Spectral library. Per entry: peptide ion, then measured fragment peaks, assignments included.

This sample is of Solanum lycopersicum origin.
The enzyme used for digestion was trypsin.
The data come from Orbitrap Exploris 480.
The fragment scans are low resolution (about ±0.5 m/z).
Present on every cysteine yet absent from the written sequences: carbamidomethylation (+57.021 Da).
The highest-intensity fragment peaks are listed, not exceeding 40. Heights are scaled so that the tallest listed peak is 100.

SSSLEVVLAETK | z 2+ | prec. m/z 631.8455
129.08,27% [y1-18];
147.07,40% [y1 or a2];
157.01,24% [b2-18];
173.17,48%;
175.06,27% [b2];
199.18,16%;
201.10,44%;
226.06,34%;
229.10,15%;
243.20,17%;
244.11,64% [b3-18];
248.18,39% [y2];
262.10,26% [b3];
284.17,15%;
312.13,28%;
314.15,14%;
328.20,21%;
329.24,19%;
330.23,29%;
357.22,23% [b4-18];
359.22,27% [y3-18];
377.18,21% [y3];
413.24,27%;
429.17,21%;
441.25,14%;
448.23,58% [y4];
486.17,14% [b5-18];
512.33,14%;
561.33,74% [y5];
613.40,22%;
614.27,18%;
660.36,70% [y6];
661.37,19% [y6 iso1];
759.44,98% [y7];
760.43,32% [y7 iso1];
870.48,16% [y8-18];
888.53,100% [y8];
889.49,40% [y8 iso1];
1001.53,31% [y9];
1088.65,26% [y10]
Conf.: 99%